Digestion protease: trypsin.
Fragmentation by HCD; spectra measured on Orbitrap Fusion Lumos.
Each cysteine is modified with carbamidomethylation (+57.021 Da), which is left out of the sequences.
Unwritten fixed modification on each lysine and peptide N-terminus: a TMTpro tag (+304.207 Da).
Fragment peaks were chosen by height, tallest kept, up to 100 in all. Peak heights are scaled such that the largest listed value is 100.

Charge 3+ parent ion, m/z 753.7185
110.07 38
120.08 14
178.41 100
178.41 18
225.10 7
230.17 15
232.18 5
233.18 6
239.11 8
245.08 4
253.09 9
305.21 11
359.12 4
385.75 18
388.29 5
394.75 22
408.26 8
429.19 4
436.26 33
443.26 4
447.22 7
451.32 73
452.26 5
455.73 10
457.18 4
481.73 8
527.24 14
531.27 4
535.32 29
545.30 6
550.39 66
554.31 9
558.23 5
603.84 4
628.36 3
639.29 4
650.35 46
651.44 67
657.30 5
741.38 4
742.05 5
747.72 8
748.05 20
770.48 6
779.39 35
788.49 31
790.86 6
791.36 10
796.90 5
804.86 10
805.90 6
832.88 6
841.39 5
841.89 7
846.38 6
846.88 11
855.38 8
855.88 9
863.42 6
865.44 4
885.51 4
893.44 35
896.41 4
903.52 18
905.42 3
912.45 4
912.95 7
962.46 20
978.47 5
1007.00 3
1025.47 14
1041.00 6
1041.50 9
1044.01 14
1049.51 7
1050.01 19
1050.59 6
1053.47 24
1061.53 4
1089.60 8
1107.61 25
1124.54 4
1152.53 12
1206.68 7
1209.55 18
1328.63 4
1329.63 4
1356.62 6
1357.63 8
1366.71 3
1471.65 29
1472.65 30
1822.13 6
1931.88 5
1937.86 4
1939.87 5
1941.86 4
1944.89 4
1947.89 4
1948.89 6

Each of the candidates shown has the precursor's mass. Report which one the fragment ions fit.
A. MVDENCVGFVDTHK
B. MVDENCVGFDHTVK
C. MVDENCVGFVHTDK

B = MVDENCVGFDHTVK.

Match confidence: 0.99
Fragment matches:
m/z 451.32: y1
m/z 550.39: y2
m/z 651.44: y3
m/z 788.49: y4
m/z 394.75: y4++
m/z 903.52: y5
m/z 452.26: y5++
m/z 1050.59: y6
m/z 1107.61: y7
m/z 554.31: y7++
m/z 1206.68: y8
m/z 603.84: y8++
m/z 1366.71: y9
m/z 912.45: y13++
m/z 436.26: b1
m/z 535.32: b2
m/z 650.35: b3
m/z 779.39: b4
m/z 893.44: b5
m/z 1053.47: b6
m/z 1152.53: b7
m/z 1209.55: b8
m/z 1356.62: b9
m/z 1471.65: b10
m/z 804.86: b11++
m/z 855.38: b12++
m/z 770.48: y4-H2O
m/z 385.75: y4-H2O++
m/z 885.51: y5-H2O
m/z 443.26: y5-H2O++
m/z 1089.60: y7-H2O
m/z 545.30: y7-H2O++
m/z 796.90: y11-NH3++
m/z 846.38: b12-H2O++
m/z 408.26: a1
m/z 865.44: a5
m/z 1025.47: a6
m/z 1124.54: a7
m/z 1328.63: a9
m/z 747.72: p-H2O+++
m/z 748.05: p-NH3+++
m/z 225.10: internal DH-CO
m/z 239.11: internal HT
m/z 245.08: internal DE
m/z 253.09: internal DH
m/z 359.12: internal DEN
m/z 457.18: internal GFDH
m/z 110.07: immonium H
m/z 120.08: immonium F
m/z 305.21: whole tag
m/z 846.88: b12-H2O++ M+1
m/z 855.88: b12++ M+1
m/z 912.95: y13++ M+1
m/z 1329.63: a9 M+1
m/z 1357.63: b9 M+1
m/z 1472.65: b10 M+1